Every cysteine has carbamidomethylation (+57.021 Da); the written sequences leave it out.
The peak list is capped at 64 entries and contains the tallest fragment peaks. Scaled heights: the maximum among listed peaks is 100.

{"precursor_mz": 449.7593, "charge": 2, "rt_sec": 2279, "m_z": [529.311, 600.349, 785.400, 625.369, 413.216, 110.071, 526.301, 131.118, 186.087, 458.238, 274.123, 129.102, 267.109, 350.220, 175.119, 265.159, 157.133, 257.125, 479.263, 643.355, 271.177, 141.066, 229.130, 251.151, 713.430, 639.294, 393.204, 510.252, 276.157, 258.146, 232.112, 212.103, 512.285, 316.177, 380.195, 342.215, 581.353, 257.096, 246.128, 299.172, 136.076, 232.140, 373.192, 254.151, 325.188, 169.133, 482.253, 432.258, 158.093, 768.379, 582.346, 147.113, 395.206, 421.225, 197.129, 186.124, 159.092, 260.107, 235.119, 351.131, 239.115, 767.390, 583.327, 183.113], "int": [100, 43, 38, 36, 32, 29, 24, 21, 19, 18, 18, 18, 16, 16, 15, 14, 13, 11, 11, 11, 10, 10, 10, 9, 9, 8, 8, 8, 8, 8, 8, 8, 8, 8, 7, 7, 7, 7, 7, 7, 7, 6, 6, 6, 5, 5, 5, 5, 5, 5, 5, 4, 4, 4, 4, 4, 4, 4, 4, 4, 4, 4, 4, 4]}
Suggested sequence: GGALAPGTVR (99%)
Theoretical neutral mass: 897.5032 Da | Matched intensity: 32% | Backbone bonds with an ion: 5 of 9 | Protein match: DNA polymerase I (polA, P9WNU5) | Residues: 318-327 | Species: Mycobacterium tuberculosis | Neutral mass: 897.504 Da | Order taken from the database: G1-A3, G7-V9
Peak annotations: 158.093 (a3) | 175.119 (y1) | 186.087 (b3) | 258.146 (GTV internal) | 265.159 (y5(2+)) | 271.177 (a4) | 299.172 (b4) | 432.258 (y4) | 512.285 (y5-17) | 529.311 (y5) | 583.327 (y6-17) | 600.349 (y6) | 713.430 (y7)
Probable co-eluting peptide: LCVLHEK/2 at m/z 449.74, with 147.113 (y1) | 274.123 (b2) | 276.157 (y2) | 373.192 (b3) | 413.216 (y3) | 526.301 (y4) | 625.369 (y5) | 785.400 (y6)

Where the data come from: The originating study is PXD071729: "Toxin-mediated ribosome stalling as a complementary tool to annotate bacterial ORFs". The sample under study is from Mycobacterium tuberculosis H37Rv. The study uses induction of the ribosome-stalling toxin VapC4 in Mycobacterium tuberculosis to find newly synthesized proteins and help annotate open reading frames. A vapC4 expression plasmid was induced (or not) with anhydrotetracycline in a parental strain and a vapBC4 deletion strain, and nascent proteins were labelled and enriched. Proteolytic enzyme: trypsin. Measured on Orbitrap Eclipse.